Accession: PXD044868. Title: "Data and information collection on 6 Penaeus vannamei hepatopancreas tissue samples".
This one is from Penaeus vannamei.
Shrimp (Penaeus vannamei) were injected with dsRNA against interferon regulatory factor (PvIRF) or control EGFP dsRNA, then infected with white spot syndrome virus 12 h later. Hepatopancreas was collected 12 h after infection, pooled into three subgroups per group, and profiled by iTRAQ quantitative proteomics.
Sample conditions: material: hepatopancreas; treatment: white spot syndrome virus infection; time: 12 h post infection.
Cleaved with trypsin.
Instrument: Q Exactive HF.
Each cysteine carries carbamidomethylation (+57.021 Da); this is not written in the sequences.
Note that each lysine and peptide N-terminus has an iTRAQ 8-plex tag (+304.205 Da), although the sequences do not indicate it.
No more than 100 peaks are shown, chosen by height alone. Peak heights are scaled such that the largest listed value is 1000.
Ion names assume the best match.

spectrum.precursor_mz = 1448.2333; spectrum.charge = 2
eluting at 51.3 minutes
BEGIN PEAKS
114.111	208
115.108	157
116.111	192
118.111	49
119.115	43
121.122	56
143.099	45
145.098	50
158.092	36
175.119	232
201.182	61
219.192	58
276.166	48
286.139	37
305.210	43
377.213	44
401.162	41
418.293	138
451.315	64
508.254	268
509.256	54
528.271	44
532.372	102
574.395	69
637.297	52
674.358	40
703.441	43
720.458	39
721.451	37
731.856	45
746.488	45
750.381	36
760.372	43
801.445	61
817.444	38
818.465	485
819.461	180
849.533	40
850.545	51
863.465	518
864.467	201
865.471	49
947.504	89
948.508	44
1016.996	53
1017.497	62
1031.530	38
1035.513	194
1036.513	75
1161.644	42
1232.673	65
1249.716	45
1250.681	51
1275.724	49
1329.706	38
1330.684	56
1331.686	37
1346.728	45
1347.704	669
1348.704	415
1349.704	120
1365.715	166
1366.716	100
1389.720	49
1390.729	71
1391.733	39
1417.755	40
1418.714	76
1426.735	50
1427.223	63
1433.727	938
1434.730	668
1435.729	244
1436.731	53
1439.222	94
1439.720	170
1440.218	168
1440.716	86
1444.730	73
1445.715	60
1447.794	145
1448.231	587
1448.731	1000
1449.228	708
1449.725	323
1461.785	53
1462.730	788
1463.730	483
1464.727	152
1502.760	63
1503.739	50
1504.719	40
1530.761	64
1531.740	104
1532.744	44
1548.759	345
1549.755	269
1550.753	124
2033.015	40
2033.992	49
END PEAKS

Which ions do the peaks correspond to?
parent^2+ iso1 = 1448.731, y13 = 1433.727, b10 = 1462.730, parent^2+ iso2 = 1449.228, b9 = 1347.704, a10 = 1434.730, parent^2+ = 1448.231, y7 = 863.465, b4 = 818.465, b10 iso1 = 1463.730, b9 iso1 = 1348.704, y14 = 1548.759, parent^2+ iso3 = 1449.725, y14 iso1 = 1549.755, y4 = 508.254, a10 iso1 = 1435.729, y1 = 175.119, reporter = 114.111, y7 iso1 = 864.467, y9 = 1035.513, reporter = 116.111, b4 iso1 = 819.461, parent-H2O^2+ iso1 = 1439.720, parent-H2O^2+ iso2 = 1440.218, reporter = 115.108, b10 iso2 = 1464.727, b1 = 418.293, y14 iso2 = 1550.753, b9 iso2 = 1349.704, y14-NH3 = 1531.740, parent-H2O^2+ = 1439.222, b5 = 947.504, parent-H2O^2+ iso3 = 1440.716, y9 iso1 = 1036.513, b10-H2O = 1444.730, b2 = 574.395, b8 = 1232.673, y14-H2O = 1530.761, b16^2+ iso1 = 1017.497, b4-NH3 = 801.445, b10-NH3 = 1445.715, reporter = 121.122, b9-NH3 = 1330.684, y4 iso1 = 509.256, b16^2+ = 1016.996, a10 iso2 = 1436.731, y5 = 637.297, reporter = 118.111, y7 iso2 = 865.471, y2 = 276.166, y3 = 377.213, b5 iso1 = 948.508, y14-NH3 iso1 = 1532.744, reporter = 119.115, b11^2+ = 760.372, whole tag = 305.210, b3 = 703.441, b7 = 1161.644, b16 = 2033.015, b9-H2O = 1329.706, b6-NH3 = 1031.530, internal-N(+0.98)GI = 286.139, b9-NH3 iso1 = 1331.686, y6 = 750.381, y1-NH3 = 158.092

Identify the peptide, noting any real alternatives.
LREDETIADN(+0.98)GIVEGDIIEMTTR
P(correct): 0.99
Competing matches: -

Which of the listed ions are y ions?
y1, y2, y3, y4, y5, y6, y7, y9, y13 and y14.

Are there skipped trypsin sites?
The enzyme failed to cut after R2, giving a count of 1.

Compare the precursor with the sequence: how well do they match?
The error is +1.2 ppm, given a calculated m/z of 1448.2316.